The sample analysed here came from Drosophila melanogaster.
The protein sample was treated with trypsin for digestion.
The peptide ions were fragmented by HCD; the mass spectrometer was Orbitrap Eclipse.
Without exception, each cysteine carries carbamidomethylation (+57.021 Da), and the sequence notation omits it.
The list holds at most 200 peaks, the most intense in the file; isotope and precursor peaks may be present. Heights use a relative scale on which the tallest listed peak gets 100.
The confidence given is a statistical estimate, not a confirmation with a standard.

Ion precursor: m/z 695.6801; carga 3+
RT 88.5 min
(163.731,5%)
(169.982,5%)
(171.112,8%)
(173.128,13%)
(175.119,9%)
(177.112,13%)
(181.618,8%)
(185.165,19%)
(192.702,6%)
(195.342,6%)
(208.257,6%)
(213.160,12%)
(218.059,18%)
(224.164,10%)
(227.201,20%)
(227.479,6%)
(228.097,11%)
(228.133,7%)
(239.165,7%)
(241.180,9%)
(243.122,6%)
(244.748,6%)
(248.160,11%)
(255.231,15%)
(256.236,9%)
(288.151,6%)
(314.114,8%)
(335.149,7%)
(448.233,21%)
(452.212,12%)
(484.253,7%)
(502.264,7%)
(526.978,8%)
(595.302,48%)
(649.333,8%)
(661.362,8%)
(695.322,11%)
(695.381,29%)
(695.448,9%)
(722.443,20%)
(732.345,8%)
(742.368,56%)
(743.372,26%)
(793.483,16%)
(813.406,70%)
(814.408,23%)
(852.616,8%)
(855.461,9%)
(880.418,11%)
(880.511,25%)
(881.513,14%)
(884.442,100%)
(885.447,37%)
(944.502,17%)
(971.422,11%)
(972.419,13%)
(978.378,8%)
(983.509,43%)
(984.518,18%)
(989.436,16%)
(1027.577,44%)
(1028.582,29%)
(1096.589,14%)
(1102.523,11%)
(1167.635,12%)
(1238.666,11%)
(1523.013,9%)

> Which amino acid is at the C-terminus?
Arginine [R].

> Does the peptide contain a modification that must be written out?
No reportable modification.

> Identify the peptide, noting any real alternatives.
* GCTEVAQTAALVAAFFICR: almost certain

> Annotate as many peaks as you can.
175.119 y1
335.149 y2
448.233 y3
595.302 y4
742.368 y5
813.406 y6
884.442 y7
983.509 y8
1096.589 y9
1167.635 y10
1238.666 y11
218.059 b2
989.436 b10
1102.523 b11
661.362 y12-H2O²⁺
971.422 b10-H2O
171.112 VA internal
743.372 y5 M+1
814.408 y6 M+1
885.447 y7 M+1
972.419 b10-H2O M+1
984.518 y8 M+1
Another precursor seems to contribute: IVTVSGTTNAIFSAFTLITK, 3+, precursor 695.39. Ions: b2 213.160, y2 248.160, y6 722.443, y7 793.483, y8 880.511, b10 944.502, y9 1027.577